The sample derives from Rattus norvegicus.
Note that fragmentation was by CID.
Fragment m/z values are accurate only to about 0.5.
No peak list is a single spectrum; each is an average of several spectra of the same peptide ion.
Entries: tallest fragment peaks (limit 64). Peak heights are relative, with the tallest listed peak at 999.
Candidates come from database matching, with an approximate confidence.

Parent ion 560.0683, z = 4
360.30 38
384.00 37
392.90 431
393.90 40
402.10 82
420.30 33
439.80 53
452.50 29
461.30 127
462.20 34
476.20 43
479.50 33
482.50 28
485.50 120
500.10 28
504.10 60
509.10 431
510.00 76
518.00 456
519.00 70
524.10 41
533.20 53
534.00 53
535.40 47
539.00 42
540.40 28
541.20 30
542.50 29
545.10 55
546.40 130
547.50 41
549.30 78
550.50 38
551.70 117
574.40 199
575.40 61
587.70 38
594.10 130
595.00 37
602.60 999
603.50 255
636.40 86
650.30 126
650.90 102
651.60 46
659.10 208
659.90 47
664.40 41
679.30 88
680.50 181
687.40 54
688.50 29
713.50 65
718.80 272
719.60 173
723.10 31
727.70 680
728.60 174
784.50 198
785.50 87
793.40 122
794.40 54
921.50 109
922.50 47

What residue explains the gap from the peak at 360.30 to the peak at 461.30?
The distance between the peaks is 101.00, which fits the residue mass of threonine (T), 101.05.

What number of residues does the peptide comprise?
Length: 20 residues.

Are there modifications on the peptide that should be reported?
Yes, modified as follows: cyclisation to pyroglutamate on Q1.

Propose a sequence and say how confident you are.
1. Q[-17.0265]VRPVTEKLPANHPLLTGQR (0.99)

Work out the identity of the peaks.
y(3)+ (360.30), y(4)+ (461.30), y(5)+ (574.40), y(6)+ (687.40), y(7)+ (784.50), y(7)++ (392.90), y(11)++ (602.60), y(13)++ (723.10), b(6)+ (664.40), b(7)+ (793.40), b(13)++ (727.70), b(13)+++ (485.50), b(5)-NH3+ (546.40), a(6)+ (636.40), b(9)++ or b(14)+++ (518.00), y(12)++ or b(12)++ (659.10), y(8)+ or b(8)+ (921.50), y(4)+ isotope (462.20), b(5)-NH3+ isotope (547.50), y(5)+ isotope (575.40), y(6)+ isotope (688.50), y(7)+ isotope (785.50), b(7)+ isotope (794.40)

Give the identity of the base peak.
It is y(11)++ at m/z 602.60: the last 11 residues (PANHPLLTGQR), charge 2+.